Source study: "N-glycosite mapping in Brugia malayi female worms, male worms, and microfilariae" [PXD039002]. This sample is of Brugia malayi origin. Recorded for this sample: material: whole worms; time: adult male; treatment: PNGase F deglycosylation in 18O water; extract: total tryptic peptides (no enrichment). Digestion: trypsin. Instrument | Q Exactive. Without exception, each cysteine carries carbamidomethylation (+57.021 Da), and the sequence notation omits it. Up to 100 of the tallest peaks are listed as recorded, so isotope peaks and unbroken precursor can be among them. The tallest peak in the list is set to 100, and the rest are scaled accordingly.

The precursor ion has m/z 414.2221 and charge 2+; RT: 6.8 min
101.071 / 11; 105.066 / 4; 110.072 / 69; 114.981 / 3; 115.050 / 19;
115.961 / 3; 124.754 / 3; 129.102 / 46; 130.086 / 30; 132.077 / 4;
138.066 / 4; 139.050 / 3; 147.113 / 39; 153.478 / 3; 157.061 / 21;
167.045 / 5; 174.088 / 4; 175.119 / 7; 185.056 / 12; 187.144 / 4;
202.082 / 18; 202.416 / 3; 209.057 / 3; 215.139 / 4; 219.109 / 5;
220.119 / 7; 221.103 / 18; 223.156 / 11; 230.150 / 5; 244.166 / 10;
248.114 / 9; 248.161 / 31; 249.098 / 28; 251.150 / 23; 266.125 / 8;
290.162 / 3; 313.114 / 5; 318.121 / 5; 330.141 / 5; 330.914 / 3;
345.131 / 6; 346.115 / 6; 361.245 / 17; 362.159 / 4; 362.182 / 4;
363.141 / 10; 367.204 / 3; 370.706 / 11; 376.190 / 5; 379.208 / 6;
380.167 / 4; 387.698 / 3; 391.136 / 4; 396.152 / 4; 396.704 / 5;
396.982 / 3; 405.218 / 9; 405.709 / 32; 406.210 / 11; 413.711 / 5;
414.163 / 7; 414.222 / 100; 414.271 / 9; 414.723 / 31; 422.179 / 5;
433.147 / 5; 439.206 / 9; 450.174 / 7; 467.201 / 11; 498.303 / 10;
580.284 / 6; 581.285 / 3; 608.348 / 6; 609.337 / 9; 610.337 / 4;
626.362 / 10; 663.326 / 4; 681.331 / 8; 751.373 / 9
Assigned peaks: immonium Q at 101.071, immonium H at 110.072, y1-H2O at 129.102, y1-NH3 at 130.086, y1 at 147.113, a2 at 174.088, b2-NH3 at 185.056, int(LT-CO) at 187.144, b2 at 202.082, int(LT) at 215.139, int(HL-CO) at 223.156, y2-H2O at 230.150, y2 at 248.161, int(HL) at 251.150, int(QH) at 266.125, b3-NH3 at 313.114, b3 at 330.141, y3 at 361.245, y6 2+ at 370.706, int(QHL) at 379.208, int(NQH) at 380.167, prec-H2O 2+ at 405.218, prec-NH3 2+ at 405.709, prec-NH3 2+ iso1 at 406.210, prec 2+ at 414.222, prec 2+ iso1 at 414.723, a4 at 439.206, b4-NH3 at 450.174, b4 at 467.201, y4 at 498.303, b5 at 580.284, b5 iso1 at 581.285, y5-H2O at 608.348, y5-NH3 at 609.337, y5-NH3 iso1 at 610.337, y5 at 626.362, b6-H2O at 663.326, b6 at 681.331
Putative peptide: SNQHLTK 99%
Formula: C34H58N12O12
Error: -0.1 ppm
Explained intensity: 70%
Cleavages seen: 6 of 6
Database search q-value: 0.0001
Protein's organism: Brugia malayi
Neutral mass: 826.430 Da
Order taken from the database: none